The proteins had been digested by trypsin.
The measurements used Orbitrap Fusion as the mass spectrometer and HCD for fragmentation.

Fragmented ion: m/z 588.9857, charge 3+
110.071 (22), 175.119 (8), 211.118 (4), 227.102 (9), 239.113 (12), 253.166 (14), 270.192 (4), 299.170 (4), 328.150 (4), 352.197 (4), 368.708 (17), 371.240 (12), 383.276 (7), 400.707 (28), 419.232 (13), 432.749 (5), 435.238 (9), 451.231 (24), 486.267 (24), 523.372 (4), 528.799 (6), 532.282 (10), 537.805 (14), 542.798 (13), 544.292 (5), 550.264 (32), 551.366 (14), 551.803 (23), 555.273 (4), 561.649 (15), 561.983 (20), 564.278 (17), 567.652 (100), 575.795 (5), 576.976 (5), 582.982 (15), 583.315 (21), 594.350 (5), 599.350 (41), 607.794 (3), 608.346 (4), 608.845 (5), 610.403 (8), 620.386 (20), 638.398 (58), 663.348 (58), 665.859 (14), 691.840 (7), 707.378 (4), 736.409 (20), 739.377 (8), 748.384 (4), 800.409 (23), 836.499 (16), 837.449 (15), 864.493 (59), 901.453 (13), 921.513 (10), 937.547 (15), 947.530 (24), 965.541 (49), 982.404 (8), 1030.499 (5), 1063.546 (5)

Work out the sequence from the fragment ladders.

A neutral mass of 1763.935 Da follows from the precursor at m/z 588.9857 with charge 3+.

y-ion ladder, read starting at the C-terminus, from H2O plus a proton (19.018):
y1 175.119: +156.101 = R
y3 435.238: +260.119 = possibly L/I + M(+15.99), or P + Y
y4 550.264: +115.026 = D
y5 663.348: +113.084 = L/I
y6 800.409: +137.061 = H
y7 901.453: +101.044 = T
y8 1030.499: +129.046 = E
Last y ion to MH+: 734.44 = a gap of unknown composition

With a proton (1.007) as the starting point, the b ladder from the N-terminus reads:
b2 270.192: +269.185 = possibly L/I + R
b3 383.276: +113.084 = L/I
b5 551.366: +168.090 = possibly A + P
b6 638.398: +87.032 = S
b8 864.493: +226.095 = possibly E + P
b9 965.541: +101.048 = T

b 638.398 plus y 1030.499 differs from the neutral mass plus two protons by 97.05 = P

From these steps alone: <269.185>L<168.090>SPETHLD<260.119>R. L stands for leucine or isoleucine, which have the same mass.

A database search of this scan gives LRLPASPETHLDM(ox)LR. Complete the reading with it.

269.185: LR, 269.185 by calculation
168.090: PA, 168.090 by calculation
260.119: M(ox)L, 260.119 by calculation
Calculated mass 1763.935 Da; observed 1763.935 Da.

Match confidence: high
Peak annotations:
m/z 175.119: y1
m/z 435.238: y3
m/z 550.264: y4
m/z 663.348: y5
m/z 800.409: y6
m/z 400.707: y6(2+)
m/z 901.453: y7
m/z 451.231: y7(2+)
m/z 1030.499: y8
m/z 564.278: y9(2+)
m/z 607.794: y10(2+)
m/z 691.840: y12(2+)
m/z 748.384: y13(2+)
m/z 270.192: b2
m/z 383.276: b3
m/z 551.366: b5
m/z 638.398: b6
m/z 864.493: b8
m/z 432.749: b8(2+)
m/z 965.541: b9
m/z 551.803: b10(2+)
m/z 608.346: b11(2+)
m/z 665.859: b12(2+)
m/z 739.377: b13(2+)
m/z 371.240: y3-CH4SO
m/z 486.267: y4-CH4SO
m/z 599.350: y5-CH4SO
m/z 736.409: y6-CH4SO
m/z 368.708: y6-CH4SO(2+)
m/z 419.232: y7-CH4SO(2+)
m/z 1063.546: y9-CH4SO
m/z 532.282: y9-CH4SO(2+)
m/z 555.273: y9-H2O(2+)
m/z 575.795: y10-CH4SO(2+)
m/z 253.166: b2-NH3
m/z 620.386: b6-H2O
m/z 947.530: b9-H2O
m/z 542.798: b10-H2O(2+)
m/z 523.372: a5
m/z 610.403: a6
m/z 836.499: a8
m/z 937.547: a9
m/z 567.652: prec-CH4SO(3+)
m/z 582.982: prec-H2O(3+)
m/z 583.315: prec-NH3(3+)
m/z 211.118: int. TH-CO
m/z 227.102: int. PE
m/z 239.113: int. TH
m/z 328.150: int. PET
m/z 352.197: int. THL
m/z 110.071: imm(H)
m/z 608.845: b11(2+) isotope